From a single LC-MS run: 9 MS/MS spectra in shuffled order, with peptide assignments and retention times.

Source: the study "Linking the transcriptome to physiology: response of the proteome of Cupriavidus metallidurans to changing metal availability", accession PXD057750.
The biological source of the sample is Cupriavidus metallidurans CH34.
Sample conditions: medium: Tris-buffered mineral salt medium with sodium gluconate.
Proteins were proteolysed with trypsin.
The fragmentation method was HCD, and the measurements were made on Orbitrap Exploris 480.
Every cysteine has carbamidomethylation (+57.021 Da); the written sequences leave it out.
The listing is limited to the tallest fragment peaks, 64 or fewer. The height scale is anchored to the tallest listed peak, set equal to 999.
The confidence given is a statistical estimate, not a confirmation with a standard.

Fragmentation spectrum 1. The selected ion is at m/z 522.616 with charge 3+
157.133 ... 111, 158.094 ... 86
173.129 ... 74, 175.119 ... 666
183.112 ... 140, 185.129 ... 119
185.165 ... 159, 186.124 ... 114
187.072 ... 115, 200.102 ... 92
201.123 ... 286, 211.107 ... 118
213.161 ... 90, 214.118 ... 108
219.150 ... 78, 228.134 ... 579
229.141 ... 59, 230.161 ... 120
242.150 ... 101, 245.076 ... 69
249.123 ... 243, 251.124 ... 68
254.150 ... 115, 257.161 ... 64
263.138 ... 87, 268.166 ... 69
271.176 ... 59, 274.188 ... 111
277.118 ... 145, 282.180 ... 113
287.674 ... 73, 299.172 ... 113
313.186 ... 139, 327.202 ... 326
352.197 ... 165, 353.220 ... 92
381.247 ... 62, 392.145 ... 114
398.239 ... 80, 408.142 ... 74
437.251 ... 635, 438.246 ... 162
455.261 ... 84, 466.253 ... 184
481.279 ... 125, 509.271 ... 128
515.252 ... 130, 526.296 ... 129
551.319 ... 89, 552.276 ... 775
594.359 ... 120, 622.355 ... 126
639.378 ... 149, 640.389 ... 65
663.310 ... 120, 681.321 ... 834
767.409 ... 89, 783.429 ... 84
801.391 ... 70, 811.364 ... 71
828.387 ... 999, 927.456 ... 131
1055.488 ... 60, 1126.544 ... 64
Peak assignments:
828.387: y6
681.321: y5
552.276: y4
175.119: y1
437.251: y3
228.134: b2
327.202: b3
249.123: int FE-CO
185.165: int VL-CO
639.378: b7
277.118: int FE
313.186: int LAGA
927.456: y7
622.355: b7-NH3
663.310: y5-H2O
185.129: int LA
211.107: b2-NH3
186.124: int NV-CO
392.145: int FED
299.172: int AGAV
274.188: y2
157.133: int LA-CO
214.118: int NV
242.150: int LAG
200.102: int AGA
213.161: int VL
551.319: b6-NH3
263.138: int YV
158.094: y1-NH3
398.239: int NVLA
408.142: int EDY
811.364: y6-NH3
245.076: int ED
257.161: y2-NH3
1126.544: y10
First choice: LNVLAGAVFEDYVR (confidence 0.99)
tR = 125.5 min

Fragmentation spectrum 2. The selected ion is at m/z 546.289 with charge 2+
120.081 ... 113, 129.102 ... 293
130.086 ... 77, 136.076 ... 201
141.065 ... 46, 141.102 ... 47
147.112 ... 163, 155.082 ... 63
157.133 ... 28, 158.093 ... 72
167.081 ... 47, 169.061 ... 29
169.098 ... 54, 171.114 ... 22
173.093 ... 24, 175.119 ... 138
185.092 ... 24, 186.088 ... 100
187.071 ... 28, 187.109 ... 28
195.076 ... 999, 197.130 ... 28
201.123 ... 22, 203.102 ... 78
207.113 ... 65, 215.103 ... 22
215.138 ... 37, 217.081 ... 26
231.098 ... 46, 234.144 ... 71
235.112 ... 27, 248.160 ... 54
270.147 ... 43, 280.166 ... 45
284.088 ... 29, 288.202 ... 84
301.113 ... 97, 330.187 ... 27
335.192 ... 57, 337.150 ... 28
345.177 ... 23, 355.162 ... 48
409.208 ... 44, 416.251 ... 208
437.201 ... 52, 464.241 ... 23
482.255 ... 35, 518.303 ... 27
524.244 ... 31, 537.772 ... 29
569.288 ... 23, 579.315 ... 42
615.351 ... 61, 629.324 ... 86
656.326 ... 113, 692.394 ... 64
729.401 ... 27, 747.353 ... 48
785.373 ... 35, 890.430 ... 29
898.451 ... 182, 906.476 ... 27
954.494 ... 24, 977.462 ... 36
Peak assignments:
129.102: y1-H2O
416.251: y4
136.076: immonium Y
147.112: y1
186.088: b2
301.113: b3
130.086: y1-NH3
158.093: a2
692.394: y6
248.160: y2
579.315: y5
537.772: precursor-NH3^2
284.088: b3-NH3
169.061: b2-NH3
906.476: y8
First choice: ANDVLYPATK (confidence 0.99)
tR = 39.1 min

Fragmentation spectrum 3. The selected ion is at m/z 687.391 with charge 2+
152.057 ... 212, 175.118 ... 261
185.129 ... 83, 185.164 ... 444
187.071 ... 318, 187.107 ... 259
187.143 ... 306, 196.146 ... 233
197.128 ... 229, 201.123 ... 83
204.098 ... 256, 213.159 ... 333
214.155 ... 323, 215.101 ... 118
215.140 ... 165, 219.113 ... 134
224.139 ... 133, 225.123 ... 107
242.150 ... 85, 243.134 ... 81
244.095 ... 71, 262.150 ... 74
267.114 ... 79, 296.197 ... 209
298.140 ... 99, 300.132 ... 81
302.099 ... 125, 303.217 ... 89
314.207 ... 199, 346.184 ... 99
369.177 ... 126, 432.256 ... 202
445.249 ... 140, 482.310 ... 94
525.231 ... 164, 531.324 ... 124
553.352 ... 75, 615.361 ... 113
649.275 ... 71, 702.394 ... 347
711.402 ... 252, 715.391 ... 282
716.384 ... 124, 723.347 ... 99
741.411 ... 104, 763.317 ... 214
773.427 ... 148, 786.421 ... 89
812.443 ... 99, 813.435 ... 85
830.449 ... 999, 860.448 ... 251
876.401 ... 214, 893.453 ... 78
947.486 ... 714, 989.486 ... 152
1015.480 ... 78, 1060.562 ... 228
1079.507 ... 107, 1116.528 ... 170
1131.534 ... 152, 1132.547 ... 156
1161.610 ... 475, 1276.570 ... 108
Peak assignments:
947.486: y10
1161.610: y12
185.164: a2
702.394: y7
213.159: b2
175.118: y1
860.448: y9
1060.562: y11
296.197: b3-H2O
314.207: b3
773.427: y8
445.249: y4
615.361: y6
741.411: b8-H2O
346.184: y3
First choice: IVTLSSASGIVGNR (confidence 0.99)
tR = 73.6 min

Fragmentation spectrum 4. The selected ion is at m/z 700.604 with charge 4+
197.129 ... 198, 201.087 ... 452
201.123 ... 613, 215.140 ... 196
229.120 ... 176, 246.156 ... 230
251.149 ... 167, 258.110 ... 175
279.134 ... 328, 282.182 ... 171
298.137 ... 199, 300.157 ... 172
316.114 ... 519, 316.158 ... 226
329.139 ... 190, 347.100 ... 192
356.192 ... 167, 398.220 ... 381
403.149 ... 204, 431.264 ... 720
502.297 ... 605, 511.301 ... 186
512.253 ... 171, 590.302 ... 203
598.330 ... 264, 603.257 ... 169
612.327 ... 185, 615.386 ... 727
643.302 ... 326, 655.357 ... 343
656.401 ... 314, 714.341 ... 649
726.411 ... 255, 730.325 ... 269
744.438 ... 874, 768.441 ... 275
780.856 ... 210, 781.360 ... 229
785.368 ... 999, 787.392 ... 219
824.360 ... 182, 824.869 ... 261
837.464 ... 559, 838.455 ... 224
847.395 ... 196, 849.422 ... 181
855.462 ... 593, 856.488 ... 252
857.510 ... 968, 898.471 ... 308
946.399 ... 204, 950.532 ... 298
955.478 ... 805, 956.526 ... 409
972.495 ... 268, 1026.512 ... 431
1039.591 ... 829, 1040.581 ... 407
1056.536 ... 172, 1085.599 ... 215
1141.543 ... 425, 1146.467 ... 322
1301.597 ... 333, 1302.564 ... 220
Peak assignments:
785.368: y7
1039.591: b10
955.478: y9
714.341: y6
201.123: int LS
855.462: b8
837.464: b8-H2O
1026.512: y10
1141.543: y11
398.220: b3
655.357: b6
1301.597: y12
643.302: y5
898.471: y8
950.532: b9-H2O
768.441: b7
730.325: y14^2
598.330: b5
824.869: y16^2 13C
246.156: y2
781.360: y15^2 13C
780.856: y15^2
347.100: int ACD
511.301: b4
824.360: y16^2
300.157: y8^3
512.253: y4
251.149: int LH
First choice: FLHLSGISLAISTSACDAGLAAMEHAR (confidence 0.99)
tR = 136.3 min

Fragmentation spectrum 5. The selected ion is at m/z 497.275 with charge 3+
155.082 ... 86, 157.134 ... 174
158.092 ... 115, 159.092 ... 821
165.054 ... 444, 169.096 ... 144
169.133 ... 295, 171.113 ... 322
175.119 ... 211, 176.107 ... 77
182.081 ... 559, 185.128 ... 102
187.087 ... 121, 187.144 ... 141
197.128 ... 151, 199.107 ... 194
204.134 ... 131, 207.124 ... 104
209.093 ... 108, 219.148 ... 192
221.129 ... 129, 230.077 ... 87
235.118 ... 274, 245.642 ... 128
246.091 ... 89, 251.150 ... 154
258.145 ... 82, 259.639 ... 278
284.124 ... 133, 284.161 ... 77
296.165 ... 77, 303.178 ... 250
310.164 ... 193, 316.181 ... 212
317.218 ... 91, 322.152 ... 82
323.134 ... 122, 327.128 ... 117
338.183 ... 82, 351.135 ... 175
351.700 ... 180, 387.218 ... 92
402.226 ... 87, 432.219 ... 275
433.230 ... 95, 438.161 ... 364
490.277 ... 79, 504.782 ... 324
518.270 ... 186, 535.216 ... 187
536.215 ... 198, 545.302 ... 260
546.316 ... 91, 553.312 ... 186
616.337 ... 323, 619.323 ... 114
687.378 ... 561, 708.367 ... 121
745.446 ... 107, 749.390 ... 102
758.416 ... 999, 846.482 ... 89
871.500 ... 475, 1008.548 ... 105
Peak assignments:
758.416: y8
687.378: y7
871.500: y9
504.782: y10^2
616.337: y6
171.113: a2
432.219: y4
545.302: y5
303.178: y3
175.119: y1
199.107: b2
310.164: b6^2
553.312: y11^2
518.270: int PVSPH
158.092: y1-NH3
619.323: b6
1008.548: y10
402.226: b8^2
322.152: int SPH
490.277: int PHLAA
284.161: int PVS
First choice: TPVSPHLAAALEGAR (confidence 0.99)
tR = 65.6 min

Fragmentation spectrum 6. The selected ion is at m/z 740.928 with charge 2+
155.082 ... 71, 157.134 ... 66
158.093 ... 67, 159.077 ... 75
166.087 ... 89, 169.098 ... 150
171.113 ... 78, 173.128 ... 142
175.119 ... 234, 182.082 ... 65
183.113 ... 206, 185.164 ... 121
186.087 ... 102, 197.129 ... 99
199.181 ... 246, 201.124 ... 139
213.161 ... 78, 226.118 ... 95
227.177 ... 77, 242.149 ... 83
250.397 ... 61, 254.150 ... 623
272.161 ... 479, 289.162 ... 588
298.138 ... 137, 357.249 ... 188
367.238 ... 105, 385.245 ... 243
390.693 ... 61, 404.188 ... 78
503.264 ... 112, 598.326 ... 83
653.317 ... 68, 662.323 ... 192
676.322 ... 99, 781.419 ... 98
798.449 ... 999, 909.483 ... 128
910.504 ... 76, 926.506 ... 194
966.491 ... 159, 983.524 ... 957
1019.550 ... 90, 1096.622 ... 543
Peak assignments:
798.449: y7
983.524: y9
254.150: b3-H2O
289.162: y2
1096.622: y10
272.161: b3
199.181: int LL-CO
385.245: b4
175.119: y1
183.113: b2-H2O
926.506: y8
357.249: a4
966.491: y9-NH3
173.128: a2
201.124: b2
909.483: y8-NH3
503.264: y4
367.238: b4-H2O
186.087: int GQ
197.129: int PV
781.419: y7-NH3
226.118: int QP
171.113: int LG
404.188: y3
227.177: int LL
159.077: int SA
158.093: y1-NH3
First choice: LSALLGQPVVVDNR (confidence 0.99)
tR = 86.9 min

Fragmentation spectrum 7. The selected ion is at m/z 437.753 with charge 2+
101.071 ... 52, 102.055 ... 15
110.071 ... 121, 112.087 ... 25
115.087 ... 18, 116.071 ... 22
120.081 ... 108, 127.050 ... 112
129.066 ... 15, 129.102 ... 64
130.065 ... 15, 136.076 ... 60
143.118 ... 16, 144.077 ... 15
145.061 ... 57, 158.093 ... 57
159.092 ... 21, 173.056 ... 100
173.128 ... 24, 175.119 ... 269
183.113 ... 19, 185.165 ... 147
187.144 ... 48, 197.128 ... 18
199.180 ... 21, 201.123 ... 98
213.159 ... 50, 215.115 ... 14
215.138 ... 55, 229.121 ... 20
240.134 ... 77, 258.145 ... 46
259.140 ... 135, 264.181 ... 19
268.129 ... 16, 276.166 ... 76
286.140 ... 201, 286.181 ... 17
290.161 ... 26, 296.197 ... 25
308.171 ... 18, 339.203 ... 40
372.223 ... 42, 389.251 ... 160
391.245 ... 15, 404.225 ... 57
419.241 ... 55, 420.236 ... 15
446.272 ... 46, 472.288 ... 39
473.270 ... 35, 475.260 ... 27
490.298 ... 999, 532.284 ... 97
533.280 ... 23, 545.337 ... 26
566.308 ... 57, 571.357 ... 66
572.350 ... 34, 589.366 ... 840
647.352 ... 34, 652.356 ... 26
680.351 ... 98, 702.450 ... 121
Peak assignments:
490.298: y4
589.366: y5
175.119: y1
286.140: b3
389.251: y3
185.165: int IV-CO
259.140: y2-NH3
702.450: y6
173.056: b2
201.123: int VT
276.166: y2
571.357: y5-H2O
158.093: y1-NH3
145.061: a2
215.138: int TL
213.159: int IV
187.144: int TL-CO
258.145: a3
372.223: y3-NH3
472.288: y4-H2O
473.270: y4-NH3
112.087: immonium R-NH3
173.128: int VT-CO
183.113: int VT-H2O
197.128: int TL-H2O
286.181: y5-H2O^2
268.129: b3-H2O
First choice: GDIVTLTR (confidence 0.99)
Likely co-fragmented peptide: RVYFNVGAGTAR, 3+, precursor 437.57. Ions: y4 404.225, b3 419.241, y5 475.260, y6 532.284, b4 566.308, b5 680.351
tR = 45.7 min

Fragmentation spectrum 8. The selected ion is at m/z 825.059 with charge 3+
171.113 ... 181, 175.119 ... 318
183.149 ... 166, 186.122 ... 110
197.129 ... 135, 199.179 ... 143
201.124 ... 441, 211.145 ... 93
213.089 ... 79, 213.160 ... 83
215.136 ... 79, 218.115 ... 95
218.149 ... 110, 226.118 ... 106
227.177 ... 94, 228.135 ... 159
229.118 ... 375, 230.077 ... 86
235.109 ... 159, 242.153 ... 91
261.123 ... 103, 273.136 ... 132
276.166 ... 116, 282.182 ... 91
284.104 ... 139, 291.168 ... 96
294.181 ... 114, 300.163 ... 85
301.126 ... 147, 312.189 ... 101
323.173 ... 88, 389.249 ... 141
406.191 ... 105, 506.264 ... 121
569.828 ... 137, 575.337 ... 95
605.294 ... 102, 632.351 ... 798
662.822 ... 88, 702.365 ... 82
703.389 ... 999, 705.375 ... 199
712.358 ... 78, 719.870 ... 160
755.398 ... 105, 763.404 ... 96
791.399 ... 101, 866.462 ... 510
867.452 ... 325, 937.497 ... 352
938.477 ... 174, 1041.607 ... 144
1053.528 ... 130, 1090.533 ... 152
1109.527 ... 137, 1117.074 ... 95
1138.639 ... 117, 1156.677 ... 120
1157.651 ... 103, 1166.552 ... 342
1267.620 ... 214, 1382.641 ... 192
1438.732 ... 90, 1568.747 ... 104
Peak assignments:
703.389: y6
632.351: y5
866.462: y7
937.497: y8
1166.552: y11
175.119: y1
1267.620: y12
1382.641: y13
171.113: b2
228.135: b3
235.109: int AY
389.249: y3
1109.527: y10
276.166: y2
186.122: y3-H2O^2
791.399: b7
575.337: y4
230.077: int GGD
First choice: VAGYTLWNWDTGGDAYAGWITR (confidence 0.99)
tR = 146.3 min

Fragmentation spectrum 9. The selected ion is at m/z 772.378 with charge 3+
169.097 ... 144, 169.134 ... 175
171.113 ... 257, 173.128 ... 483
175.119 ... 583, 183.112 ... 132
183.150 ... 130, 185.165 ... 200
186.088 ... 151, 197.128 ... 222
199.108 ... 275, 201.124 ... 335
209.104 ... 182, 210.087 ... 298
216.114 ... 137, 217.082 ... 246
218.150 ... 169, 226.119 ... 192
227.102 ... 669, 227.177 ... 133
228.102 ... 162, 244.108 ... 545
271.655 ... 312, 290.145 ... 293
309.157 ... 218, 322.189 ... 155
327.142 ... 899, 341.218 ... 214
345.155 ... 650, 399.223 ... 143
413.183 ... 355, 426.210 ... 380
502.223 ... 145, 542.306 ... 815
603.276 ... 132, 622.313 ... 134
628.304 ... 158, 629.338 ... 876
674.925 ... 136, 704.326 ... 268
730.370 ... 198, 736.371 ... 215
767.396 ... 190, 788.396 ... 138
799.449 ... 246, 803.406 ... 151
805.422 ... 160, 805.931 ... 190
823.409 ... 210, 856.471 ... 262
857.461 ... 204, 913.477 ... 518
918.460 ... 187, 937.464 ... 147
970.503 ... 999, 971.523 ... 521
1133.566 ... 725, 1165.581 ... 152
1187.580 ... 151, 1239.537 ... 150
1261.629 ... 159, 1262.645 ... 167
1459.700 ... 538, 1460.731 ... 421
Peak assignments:
970.503: y11
327.142: b3-H2O
629.338: y6
542.306: y5
1133.566: y12
227.102: int PE
345.155: b3
175.119: y1
244.108: b2
1459.700: y15
913.477: y10
173.128: int TV-CO
426.210: b4-H2O
413.183: int PEW
201.124: int TV
271.655: y5^2
199.108: int PT
856.471: y9
171.113: int GL
799.449: y8
197.128: int VP
823.409: y16^2
730.370: y15^2
169.134: int VP-CO
1261.629: y13
169.097: int PA
216.114: a2
622.313: y13-H2O^2
183.112: int TV-H2O
First choice: GWTVPEWPTQYGGGGLSPAQAR (confidence 0.99)
Likely co-fragmented peptide: AHLIDADLSIDFAQVTTPDDR, 3+, precursor 771.72. Ions: b2 209.104, y2 290.145, b3 322.189, y4 502.223, y5 603.276, y6 704.326
tR = 116.3 min